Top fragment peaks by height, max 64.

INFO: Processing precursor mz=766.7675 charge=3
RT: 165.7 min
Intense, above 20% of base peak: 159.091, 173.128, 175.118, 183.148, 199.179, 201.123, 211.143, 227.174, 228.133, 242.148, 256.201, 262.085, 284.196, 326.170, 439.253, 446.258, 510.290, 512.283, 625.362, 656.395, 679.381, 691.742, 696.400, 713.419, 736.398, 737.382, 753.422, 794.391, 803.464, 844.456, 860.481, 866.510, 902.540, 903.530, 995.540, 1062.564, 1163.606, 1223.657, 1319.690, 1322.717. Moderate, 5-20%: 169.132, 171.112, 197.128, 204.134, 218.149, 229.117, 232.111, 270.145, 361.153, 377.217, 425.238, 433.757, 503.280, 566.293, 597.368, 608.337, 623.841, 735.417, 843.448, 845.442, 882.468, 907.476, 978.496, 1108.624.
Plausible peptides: {"[Carbamidomethyl]-LINGGIAGLIGVTC[Carbamidomethyl]VFPIDLAK": "75%"}
Assigned peaks: y2 (218.149), y4 (446.258), y6 (656.395), y7 (803.464), y8 (902.540), y9 (1062.564), y10 (1163.606), y12 (1319.690), b1 (171.112), b2 (284.196), b5 (512.283), b6 (625.362), b7 (696.400), b8 (753.422), b9 (866.510), y2-NH3 (201.123), b6-NH3 (608.337), b7-NH3 (679.381), b8-H2O (735.417), b8-NH3 (736.398), a2 (256.201), a6 (597.368), PI-CO internal (183.148), LI-CO internal (199.179), PI internal (211.143), LI internal (227.174), IN internal (228.133), ID internal (229.117), GIA internal (242.148), TC[Carbamidomethyl] internal (262.085), PID internal (326.170), VTC[Carbamidomethyl] internal (361.153), PIDL internal (439.253), PIDLA internal (510.290)

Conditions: Species of origin: Mus musculus. Sample details: genotype: wild type. Peptides were produced with trypsin as the protease. The fragmentation method was HCD, and the measurements were made on Q Exactive Plus.